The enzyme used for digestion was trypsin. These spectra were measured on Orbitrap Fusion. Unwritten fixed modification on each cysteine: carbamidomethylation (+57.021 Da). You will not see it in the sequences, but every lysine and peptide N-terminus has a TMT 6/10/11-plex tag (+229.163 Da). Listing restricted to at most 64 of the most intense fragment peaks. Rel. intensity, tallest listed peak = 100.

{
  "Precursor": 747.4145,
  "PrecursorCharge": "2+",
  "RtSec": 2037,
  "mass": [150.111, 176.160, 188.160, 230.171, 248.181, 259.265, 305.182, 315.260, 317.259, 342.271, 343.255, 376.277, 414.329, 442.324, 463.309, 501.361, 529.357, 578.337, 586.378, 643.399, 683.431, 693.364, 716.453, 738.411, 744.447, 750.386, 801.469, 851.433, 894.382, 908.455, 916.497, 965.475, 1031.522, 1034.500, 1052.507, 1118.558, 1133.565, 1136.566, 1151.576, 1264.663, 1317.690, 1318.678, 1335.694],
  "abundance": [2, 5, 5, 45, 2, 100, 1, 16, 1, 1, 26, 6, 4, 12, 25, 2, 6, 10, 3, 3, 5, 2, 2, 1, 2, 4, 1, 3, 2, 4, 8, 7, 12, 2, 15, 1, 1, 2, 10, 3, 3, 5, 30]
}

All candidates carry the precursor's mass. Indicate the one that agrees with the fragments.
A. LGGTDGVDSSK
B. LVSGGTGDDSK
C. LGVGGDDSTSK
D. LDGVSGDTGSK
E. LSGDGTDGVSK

B, sequence LVSGGTGDDSK. The b and y ions that match come to 6 for A, 20 for B, 6 for C, 6 for D and 6 for E.

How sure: confident
Peak labels: {"230.171": "cleaved tag", "315.260": "a1", "343.255": "b1", "376.277": "y1", "414.329": "a2", "442.324": "b2", "463.309": "y2", "501.361": "a3", "529.357": "b3", "578.337": "y3", "586.378": "b4", "643.399": "b5", "693.364": "y4", "716.453": "a6", "738.411": "precursor-H2O++", "744.447": "b6", "750.386": "y5", "801.469": "b7", "851.433": "y6", "908.455": "y7", "916.497": "b8", "965.475": "y8", "1031.522": "b9", "1034.500": "y9-H2O", "1052.507": "y9", "1118.558": "b10", "1133.565": "y10-H2O", "1151.576": "y10"}